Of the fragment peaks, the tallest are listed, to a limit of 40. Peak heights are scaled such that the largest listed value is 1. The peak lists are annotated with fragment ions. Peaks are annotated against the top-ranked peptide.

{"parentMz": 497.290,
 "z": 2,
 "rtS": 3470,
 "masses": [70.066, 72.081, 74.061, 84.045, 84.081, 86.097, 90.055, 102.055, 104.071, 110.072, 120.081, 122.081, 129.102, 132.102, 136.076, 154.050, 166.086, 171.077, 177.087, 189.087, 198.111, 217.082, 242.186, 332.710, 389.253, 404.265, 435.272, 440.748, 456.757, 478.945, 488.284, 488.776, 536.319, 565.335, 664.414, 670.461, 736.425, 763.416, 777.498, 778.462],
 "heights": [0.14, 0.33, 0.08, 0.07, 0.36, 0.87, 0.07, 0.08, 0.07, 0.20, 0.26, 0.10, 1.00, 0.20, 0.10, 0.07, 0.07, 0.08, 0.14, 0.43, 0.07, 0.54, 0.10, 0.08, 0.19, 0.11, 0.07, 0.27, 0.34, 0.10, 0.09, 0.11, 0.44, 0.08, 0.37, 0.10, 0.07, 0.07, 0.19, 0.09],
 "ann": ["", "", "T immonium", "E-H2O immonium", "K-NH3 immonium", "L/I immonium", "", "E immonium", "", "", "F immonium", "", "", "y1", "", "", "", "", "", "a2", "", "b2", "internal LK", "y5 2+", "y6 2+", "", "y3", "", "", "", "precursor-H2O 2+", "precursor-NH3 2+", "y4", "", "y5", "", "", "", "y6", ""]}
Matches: {"SELKTFRL": "99%"}
Mods: none; Monoisotopic mass: 992.5655 Da; Intensity explained: 55%; Bonds covered: 5 of 7; Protein: Protein NLRC5 (NLRC5, Q86WI3); Location: 1494-1501; Neutral mass: 992.565 Da; Order taken from the database: S1-E2, F6-R7

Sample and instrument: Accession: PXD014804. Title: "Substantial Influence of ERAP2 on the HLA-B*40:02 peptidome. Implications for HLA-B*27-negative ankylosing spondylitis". Sample origin: Homo sapiens. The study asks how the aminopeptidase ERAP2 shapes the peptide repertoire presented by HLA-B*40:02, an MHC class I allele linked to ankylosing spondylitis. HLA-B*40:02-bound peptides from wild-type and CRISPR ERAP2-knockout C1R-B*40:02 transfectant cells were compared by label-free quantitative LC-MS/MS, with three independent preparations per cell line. Conditions of this sample: strain: HMy2.C1R transfected with HLA-B*40:02; material: B lymphoblastoid cells; extract: HLA class I-bound peptides (W6/32 immunoaffinity, acid elution). Which protease was used? None; the peptides were measured undigested. Instrument and fragmentation method: Q Exactive, HCD.